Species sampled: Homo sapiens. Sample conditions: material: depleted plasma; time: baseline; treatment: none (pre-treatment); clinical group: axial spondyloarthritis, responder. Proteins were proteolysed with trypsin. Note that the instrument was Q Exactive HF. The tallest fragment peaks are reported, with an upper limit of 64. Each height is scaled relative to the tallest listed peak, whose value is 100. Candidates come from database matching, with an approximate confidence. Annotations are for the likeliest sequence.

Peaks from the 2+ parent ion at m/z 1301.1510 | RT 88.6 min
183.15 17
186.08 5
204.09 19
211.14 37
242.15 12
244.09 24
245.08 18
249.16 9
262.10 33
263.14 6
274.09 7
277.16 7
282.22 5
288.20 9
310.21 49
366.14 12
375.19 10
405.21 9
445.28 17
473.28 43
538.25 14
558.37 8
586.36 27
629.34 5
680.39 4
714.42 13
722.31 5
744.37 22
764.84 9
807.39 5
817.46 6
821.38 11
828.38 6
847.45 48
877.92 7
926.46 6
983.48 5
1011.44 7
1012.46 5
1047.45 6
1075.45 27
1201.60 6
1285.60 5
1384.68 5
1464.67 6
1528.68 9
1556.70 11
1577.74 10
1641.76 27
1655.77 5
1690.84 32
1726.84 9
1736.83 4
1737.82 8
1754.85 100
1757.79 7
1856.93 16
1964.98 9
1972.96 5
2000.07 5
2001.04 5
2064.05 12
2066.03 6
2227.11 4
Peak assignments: int. PL-28 = 183.15, int. PL = 211.14, int. IQ = 242.15, y2-18 = 244.09, y2-17 = 245.08, int. YI-28 = 249.16, y2 = 262.10, int. VY = 263.14, int. YI = 277.16, int. PLV = 310.21, y3 = 375.19, int. YIQ = 405.21, int. PLVY = 473.28, y4 = 538.25, int. PLVYI = 586.36, int. PLNELI = 680.39, int. PLVYIQ = 714.42, b13^2 = 764.84, b14^2 = 821.38, y7 = 847.45, b15^2 = 877.92, b16^2 = 926.46, a9 = 1047.45, b9 = 1075.45, b11 = 1285.60, b13-64 = 1464.67, b13 = 1528.68, b14 = 1641.76, b15-64 = 1690.84, a15 = 1726.84, b15-18 = 1736.83, b15-17 = 1737.82, b15 = 1754.85, b17 = 1964.98, b18 = 2064.05, b19 = 2227.11
Putative peptide: VVSM[Oxidation]DENFHPLNELIPLVYIQD (confidence 0.90)
Modifications: oxidation on M4
Calculated monoisotopic mass: 2600.2832 Da
Matched intensity: 75%
Source protein: Alpha-2-macroglobulin (A2M, P01023)
Position in protein: 148-169
Neutral mass: 2600.287 Da
Stretches of unproven order: V1-H9, P10-L11, N12-E13, Q21-D22